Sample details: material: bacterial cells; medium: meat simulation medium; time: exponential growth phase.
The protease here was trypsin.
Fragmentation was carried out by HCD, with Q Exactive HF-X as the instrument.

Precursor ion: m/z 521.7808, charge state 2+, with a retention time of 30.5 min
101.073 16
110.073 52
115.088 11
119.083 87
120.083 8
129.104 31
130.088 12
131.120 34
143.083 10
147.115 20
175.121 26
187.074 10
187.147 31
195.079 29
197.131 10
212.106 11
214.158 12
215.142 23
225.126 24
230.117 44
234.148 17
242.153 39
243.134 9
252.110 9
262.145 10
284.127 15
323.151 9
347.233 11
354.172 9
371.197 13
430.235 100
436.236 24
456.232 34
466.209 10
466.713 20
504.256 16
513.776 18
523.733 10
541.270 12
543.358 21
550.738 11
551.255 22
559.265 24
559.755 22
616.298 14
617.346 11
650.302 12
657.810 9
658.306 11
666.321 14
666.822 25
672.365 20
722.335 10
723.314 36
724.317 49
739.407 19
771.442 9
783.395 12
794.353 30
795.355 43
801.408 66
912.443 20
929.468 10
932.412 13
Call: IQEIEPADK [99%]
Modifications: none
Molecular formula: C45H75N11O17
Mass error: +12.3 ppm
Share of listed intensity explained: 34%
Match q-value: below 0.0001
Neutral mass: 1041.547 Da
Peak identities:
101.073 16 imm. Q
110.073 52 ?
115.088 11 ?
119.083 87 ?
120.083 8 ?
129.104 31 y1-18
130.088 12 y1-17
131.120 34 ?
143.083 10 ?
147.115 20 y1
175.121 26 ?
187.074 10 ?
187.147 31 ?
195.079 29 ?
197.131 10 ?
212.106 11 ?
214.158 12 a2
215.142 23 ?
225.126 24 b2-17
230.117 44 ?
234.148 17 ?
242.153 39 b2
243.134 9 ?
252.110 9 ?
262.145 10 y2
284.127 15 int. PAD
323.151 9 ?
347.233 11 ?
354.172 9 b3-17
371.197 13 b3
430.235 100 y4
436.236 24 ?
456.232 34 y8-18^2
466.209 10 ?
466.713 20 ?
504.256 16 ?
513.776 18 ?
523.733 10 ?
541.270 12 y5-18
543.358 21 ?
550.738 11 ?
551.255 22 ?
559.265 24 ?
559.755 22 ?
616.298 14 ?
617.346 11 ?
650.302 12 ?
657.810 9 ?
658.306 11 ?
666.321 14 ?
666.822 25 ?
672.365 20 y6
722.335 10 ?
723.314 36 ?
724.317 49 ?
739.407 19 ?
771.442 9 ?
783.395 12 y7-18
794.353 30 ?
795.355 43 ?
801.408 66 y7
912.443 20 y8-17
929.468 10 y8
932.412 13 ?